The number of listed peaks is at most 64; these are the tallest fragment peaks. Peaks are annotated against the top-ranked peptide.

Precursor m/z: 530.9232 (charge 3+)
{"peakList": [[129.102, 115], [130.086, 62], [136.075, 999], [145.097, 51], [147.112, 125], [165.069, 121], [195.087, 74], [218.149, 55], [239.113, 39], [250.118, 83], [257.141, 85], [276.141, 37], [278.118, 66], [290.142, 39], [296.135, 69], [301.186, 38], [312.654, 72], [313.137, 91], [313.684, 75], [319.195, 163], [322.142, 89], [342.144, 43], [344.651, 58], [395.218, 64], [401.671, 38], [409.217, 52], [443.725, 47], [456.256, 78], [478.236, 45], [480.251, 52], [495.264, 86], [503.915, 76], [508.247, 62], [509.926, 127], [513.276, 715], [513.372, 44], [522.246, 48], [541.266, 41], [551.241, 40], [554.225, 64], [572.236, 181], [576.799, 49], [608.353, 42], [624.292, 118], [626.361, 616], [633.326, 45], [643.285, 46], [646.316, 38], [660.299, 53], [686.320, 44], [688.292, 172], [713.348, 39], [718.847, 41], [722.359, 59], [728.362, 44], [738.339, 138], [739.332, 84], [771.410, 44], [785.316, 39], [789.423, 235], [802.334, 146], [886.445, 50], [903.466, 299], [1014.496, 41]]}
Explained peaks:
- 147.112: y1 +K
- 218.149: y2 +A
- 319.195: y3 +T
- 456.256: y4 +H
- 513.276: y5 +G
- 257.141: y5²⁺
- 626.361: y6 +L
- 313.684: y6²⁺
- 789.423: y7 +Y
- 395.218: y7²⁺
- 903.466: y8 +N
- 1014.496: y9 +E[Dehydrated]
- 722.359: y13²⁺
- 688.292: b6
- 344.651: b6²⁺
- 802.334: b7 +N
- 401.671: b7²⁺
- 129.102: y1-H2O
- 130.086: y1-NH3
- 301.186: y3-H2O
- 495.264: y5-H2O
- 608.353: y6-H2O
- 771.410: y7-H2O
- 886.445: y8-NH3
- 443.725: y8-NH3²⁺
- 738.339: b7-CH4SO
- 785.316: b7-NH3
- 660.299: a6
- 195.087: int(GH)
- 239.113: int(HT)
- 296.135: int(GHT)
- 409.217: int(LGHT)
- 136.075: imm. Y
Peptide call: M[Oxidation]KETAE[Dehydrated]NYLGHTAK
Confidence in the match: 45%
Also possible: M[Oxidation]KE[Dehydrated]TAENYLGHTAK, probability 20%; M[Oxidation]KET[Dehydrated]AENYLGHTAK, probability 20%
Same sequence; the site is what is uncertain.

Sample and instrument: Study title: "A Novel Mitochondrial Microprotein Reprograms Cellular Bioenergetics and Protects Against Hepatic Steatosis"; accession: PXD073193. Material from Homo sapiens was analysed. The sample: extract: immunoprecipitate, in-gel tryptic digest. Cleavage enzyme: trypsin. Data were collected with HCD fragmentation on Orbitrap Exploris 480.